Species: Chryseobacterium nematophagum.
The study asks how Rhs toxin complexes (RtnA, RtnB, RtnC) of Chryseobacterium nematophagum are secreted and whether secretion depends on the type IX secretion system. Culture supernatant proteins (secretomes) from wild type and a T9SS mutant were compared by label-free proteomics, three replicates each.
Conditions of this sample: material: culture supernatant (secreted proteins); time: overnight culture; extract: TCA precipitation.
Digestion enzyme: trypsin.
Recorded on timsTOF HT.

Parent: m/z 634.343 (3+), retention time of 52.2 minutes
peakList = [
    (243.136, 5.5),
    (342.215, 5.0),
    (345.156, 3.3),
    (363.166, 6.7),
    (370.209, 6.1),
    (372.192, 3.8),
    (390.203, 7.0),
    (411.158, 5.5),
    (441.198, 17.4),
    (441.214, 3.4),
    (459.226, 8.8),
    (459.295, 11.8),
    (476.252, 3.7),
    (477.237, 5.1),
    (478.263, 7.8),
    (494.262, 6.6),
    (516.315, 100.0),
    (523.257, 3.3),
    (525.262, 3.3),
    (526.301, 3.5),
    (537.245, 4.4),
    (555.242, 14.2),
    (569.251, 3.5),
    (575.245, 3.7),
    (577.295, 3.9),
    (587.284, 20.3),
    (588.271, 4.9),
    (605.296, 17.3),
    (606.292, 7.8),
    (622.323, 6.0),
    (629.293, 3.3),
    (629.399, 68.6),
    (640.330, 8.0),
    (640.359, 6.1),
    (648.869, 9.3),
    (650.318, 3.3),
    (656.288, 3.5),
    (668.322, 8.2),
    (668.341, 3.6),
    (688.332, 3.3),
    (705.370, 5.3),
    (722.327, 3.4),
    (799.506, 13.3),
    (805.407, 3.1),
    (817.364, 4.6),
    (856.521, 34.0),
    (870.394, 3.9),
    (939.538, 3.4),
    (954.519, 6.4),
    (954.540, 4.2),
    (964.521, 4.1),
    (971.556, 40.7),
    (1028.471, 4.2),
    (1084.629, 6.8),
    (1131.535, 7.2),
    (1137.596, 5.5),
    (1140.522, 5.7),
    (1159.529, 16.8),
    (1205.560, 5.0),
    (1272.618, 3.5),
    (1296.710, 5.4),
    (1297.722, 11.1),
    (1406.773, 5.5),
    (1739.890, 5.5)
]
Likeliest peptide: EIFSQPDIDGGLIGGAALK
Match probability: 99%
Competing matches: nothing close
Mods: none
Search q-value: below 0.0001
Protein match: Triosephosphate isomerase (tpiA, A0A3M7L7U7)
Position in protein: 222-240
Stretches of unproven order: E1-I2, P6-D7, G15-K19
Annotated peaks:
mz,ion
459.30,y5
516.32,y6
629.40,y7
799.51,y9
856.52,y10
971.56,y11
1084.63,y12
1296.71,y14
648.87,y14 2+
243.14,b2
390.20,b3
477.24,b4
605.30,b5
817.36,b7
1159.53,b11
1272.62,b12
954.52,y11-NH3
640.36,y14-NH3 2+
1406.77,y15-H2O
372.19,b3-H2O
459.23,b4-H2O
587.28,b5-H2O
588.27,b5-NH3
1028.47,b9-NH3
577.30,a5
1131.54,a11
345.16,FSQ-H2O internal
363.17,FSQ internal
441.20,PDID internal
476.25,IFSQ internal
555.24,PDIDGG internal